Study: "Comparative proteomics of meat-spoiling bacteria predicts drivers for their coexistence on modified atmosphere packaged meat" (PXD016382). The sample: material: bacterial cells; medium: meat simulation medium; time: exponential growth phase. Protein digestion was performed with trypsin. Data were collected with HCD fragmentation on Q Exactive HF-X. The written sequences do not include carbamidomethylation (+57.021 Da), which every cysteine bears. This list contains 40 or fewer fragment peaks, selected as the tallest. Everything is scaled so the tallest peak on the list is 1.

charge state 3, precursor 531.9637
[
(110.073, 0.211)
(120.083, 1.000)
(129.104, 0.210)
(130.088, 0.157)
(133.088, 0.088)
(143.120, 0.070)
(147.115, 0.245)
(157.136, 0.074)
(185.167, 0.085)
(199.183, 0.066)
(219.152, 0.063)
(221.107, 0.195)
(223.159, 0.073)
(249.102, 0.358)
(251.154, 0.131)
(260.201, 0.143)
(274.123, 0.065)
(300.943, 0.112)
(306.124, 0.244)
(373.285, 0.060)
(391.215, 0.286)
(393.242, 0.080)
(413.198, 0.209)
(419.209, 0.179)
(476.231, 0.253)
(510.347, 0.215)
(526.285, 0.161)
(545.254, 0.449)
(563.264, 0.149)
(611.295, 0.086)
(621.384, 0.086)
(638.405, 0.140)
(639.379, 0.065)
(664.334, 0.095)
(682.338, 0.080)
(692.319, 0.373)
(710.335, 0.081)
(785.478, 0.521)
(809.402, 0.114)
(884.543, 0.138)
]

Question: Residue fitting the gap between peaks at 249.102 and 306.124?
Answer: The interval measures 57.022 and matches glycine (G), residue mass 57.021.

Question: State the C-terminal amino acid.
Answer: K (lysine).

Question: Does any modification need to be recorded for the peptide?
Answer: Yes, the peptide is modified: cyclisation to pyroglutamate on the N-terminus.

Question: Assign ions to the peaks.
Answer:
147.115 → y(1)
260.201 → y(2)
373.285 → y(3)
510.347 → y(4)
638.405 → y(5)
785.478 → y(6)
393.242 → y(6)++
884.543 → y(7)
249.102 → b(2)
306.124 → b(3)
419.209 → b(4)
476.231 → b(5)
563.264 → b(6)
710.335 → b(7)
809.402 → b(8)
129.104 → y(1)-H2O
130.088 → y(1)-NH3
621.384 → y(5)-NH3
545.254 → b(6)-H2O
692.319 → b(7)-H2O
221.107 → a(2)
391.215 → a(4)
682.338 → a(7)
526.285 → parent-NH3+++
223.159 → int. HI-CO
251.154 → int. HI
413.198 → int. FQH
110.073 → imm(H)
120.083 → imm(F)

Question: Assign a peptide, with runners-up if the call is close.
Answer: [-17.0265]-QHGIGSFVFQHILK (confident, 99%)

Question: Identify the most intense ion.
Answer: The peak at m/z 120.083 is assigned to imm(F), which represents the immonium ion of phenylalanine.

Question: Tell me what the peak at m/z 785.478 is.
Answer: m/z 785.478 = y(6); the last 6 residues (FQHILK), charge 1+.